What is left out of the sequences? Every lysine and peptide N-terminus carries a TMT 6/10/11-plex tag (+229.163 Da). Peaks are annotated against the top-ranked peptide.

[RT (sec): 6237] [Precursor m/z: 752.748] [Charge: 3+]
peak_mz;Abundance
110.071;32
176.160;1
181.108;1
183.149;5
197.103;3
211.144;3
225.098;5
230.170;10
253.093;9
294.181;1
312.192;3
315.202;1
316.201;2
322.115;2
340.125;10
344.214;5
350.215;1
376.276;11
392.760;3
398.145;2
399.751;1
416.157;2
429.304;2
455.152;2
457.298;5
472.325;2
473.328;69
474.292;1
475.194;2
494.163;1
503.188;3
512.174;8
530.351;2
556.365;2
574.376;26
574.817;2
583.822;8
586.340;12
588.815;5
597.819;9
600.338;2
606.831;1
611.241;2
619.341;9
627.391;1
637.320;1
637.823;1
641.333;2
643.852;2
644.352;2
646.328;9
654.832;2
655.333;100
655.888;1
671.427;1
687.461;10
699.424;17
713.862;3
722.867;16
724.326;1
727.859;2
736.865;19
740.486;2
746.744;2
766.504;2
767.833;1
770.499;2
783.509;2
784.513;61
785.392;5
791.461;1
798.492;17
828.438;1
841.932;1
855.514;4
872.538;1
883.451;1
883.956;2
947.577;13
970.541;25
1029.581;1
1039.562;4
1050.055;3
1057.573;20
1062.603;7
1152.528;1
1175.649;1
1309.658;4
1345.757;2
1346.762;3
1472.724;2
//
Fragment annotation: imm. H at 110.071; int. PI-28 at 183.149; int. SH-28 at 197.103; int. PI at 211.144; int. SH at 225.098; intact tag at 230.170; int. HD at 253.093; int. PIT-18 at 294.181; int. PIT at 312.192; int. DSH-18 at 322.115; int. DSH at 340.125; b(1) at 344.214; y(1) at 376.276; y(5)^2+ at 392.760; int. HDY at 416.157; a(2) at 429.304; int. DSHD at 455.152; b(2) at 457.298; y(2) at 473.328; y(6)^2+ at 474.292; int. SHDY at 503.188; y(3)-18 at 556.365; y(3) at 574.376; b(3) at 586.340; b(9)-18^2+ at 588.815; b(9)^2+ at 597.819; y(8)^2+ at 600.338; y(9)^2+ at 643.852; y(9)^2+ isotope at 644.352; b(10)-18^2+ at 646.328; b(10)^2+ at 655.333; a(4) at 671.427; y(4) at 687.461; b(4) at 699.424; b(11)-18^2+ at 727.859; b(11)^2+ at 736.865; p-18^3+ at 746.744; y(5)-18 at 766.504; a(5) at 770.499; y(5) at 784.513; b(12)^2+ at 785.392; b(5) at 798.492; b(13)^2+ at 841.932; b(6) at 855.514; b(14)-18^2+ at 883.451; b(14)-18^2+ isotope at 883.956; y(6) at 947.577; b(7) at 970.541; a(8) at 1029.581; b(8)-18 at 1039.562; b(8) at 1057.573; y(7) at 1062.603; b(10) at 1309.658; b(11) at 1472.724
Best match: NIELVGDSHDYPITPK (prob. 99%)
Mods: only the fixed ones
Share of listed intensity explained: 86%
Bonds covered: 15 of 15
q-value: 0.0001
Protein: Asparagine--tRNA ligase (asnS, A0AAP8J2M5)
Position in protein: 93-108
Taxon: Lacticaseibacillus rhamnosus
Order not fixed by the main ion series: none

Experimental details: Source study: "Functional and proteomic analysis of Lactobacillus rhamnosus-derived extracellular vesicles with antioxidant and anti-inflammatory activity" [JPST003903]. The biological source of the sample is Lacticaseibacillus rhamnosus. Recorded for this sample: strain: BS-Pro-8 (KCTC 15876BP); material: bacterial vesicles (extracellular vesicles and cell-derived vesicles, pooled); method: TMT 6-plex, nano-LC C18, Orbitrap Exploris 480; tmt channels: extracellular vesicles and cell-derived vesicles. Digestion of the proteins employed trypsin. Spectra were acquired by HCD fragmentation.